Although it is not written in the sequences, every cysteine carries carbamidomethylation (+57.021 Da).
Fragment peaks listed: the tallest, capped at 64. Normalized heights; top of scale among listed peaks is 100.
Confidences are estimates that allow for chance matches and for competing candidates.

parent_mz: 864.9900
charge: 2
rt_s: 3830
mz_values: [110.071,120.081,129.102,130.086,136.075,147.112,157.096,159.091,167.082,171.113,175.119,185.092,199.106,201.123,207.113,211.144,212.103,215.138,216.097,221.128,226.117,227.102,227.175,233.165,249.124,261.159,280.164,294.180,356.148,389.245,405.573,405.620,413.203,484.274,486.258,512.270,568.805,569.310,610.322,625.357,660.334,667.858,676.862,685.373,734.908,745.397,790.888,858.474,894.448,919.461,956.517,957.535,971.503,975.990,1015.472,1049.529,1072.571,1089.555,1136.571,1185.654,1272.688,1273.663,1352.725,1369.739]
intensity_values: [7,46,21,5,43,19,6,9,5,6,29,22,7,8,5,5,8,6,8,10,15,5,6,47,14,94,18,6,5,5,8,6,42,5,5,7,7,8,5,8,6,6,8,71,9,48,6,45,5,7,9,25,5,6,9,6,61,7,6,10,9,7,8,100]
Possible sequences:
  LFVPSIDVLNQNTLR | 0.90
Modifications: none | Calculated mass: 1727.9570 Da | Precursor mass error: +4.9 ppm | Explained intensity: 66% | Observed mass: 1727.965 Da | Residues whose order the peaks leave open: L1-F2, D7-V8, N10-N12, T13-L14
Labelled peaks: y12+ = 1369.739, b2+ = 261.159, y12++ = 685.373, y9+ = 1072.571, y6+ = 745.397, a2+ = 233.165, imm F = 120.081, y7+ = 858.474, int. PSID = 413.203, y1+ = 175.119, int. PS = 185.092, y10+ = 1185.654, y13++ = 734.908, y11+ = 1272.688, y12-NH3++ = 676.862, int. PSIDVL = 625.357, y12-NH3+ = 1352.725, int. SI = 201.123, int. NT = 216.097, int. PSIDV = 512.270, int. TL = 215.138, int. PS-CO = 157.096, y3+ = 389.245, int. PS-H2O = 167.082

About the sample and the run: Sample: Homo sapiens. Tandem mass spectra were obtained by HCD.